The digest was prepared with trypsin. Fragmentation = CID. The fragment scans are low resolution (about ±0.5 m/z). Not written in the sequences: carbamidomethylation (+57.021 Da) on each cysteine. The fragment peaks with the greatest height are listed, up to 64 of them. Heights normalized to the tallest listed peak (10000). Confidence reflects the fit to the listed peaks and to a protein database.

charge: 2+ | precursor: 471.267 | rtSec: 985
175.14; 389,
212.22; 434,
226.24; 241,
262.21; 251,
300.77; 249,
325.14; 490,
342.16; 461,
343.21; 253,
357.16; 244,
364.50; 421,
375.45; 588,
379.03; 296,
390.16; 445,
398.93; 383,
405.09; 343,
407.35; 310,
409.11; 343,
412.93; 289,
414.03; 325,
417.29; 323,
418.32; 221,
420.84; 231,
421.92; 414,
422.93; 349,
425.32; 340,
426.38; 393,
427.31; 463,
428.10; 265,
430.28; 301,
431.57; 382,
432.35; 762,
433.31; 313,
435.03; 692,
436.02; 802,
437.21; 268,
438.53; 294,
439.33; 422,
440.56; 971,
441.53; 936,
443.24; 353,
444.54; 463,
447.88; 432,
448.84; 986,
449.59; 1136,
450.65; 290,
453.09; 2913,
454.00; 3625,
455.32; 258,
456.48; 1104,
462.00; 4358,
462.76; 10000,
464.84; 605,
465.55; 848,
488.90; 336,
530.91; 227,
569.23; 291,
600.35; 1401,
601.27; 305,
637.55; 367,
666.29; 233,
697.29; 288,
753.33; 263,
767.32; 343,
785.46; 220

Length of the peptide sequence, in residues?
8 residues in total.

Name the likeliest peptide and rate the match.
QGRPINTR
Certainty: 0.99

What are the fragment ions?
ion	m/z
prec-H2O 2+	462.00
y5	600.35
b3-NH3	325.14
b3	342.16
y3	390.16
b4	439.33
y1	175.14
b7	767.32
y5 13C	601.27
b6	666.29

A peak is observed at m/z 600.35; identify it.
m/z 600.35 is labelled y5, which refers to the last 5 residues (PINTR), charge 1+.

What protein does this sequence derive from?
Uncharacterized protein YnaE (ynaE, P76073), residues 31 to 38; the same sequence is also encoded elsewhere (other genes: 1).

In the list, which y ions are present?
y1, y3 and y5.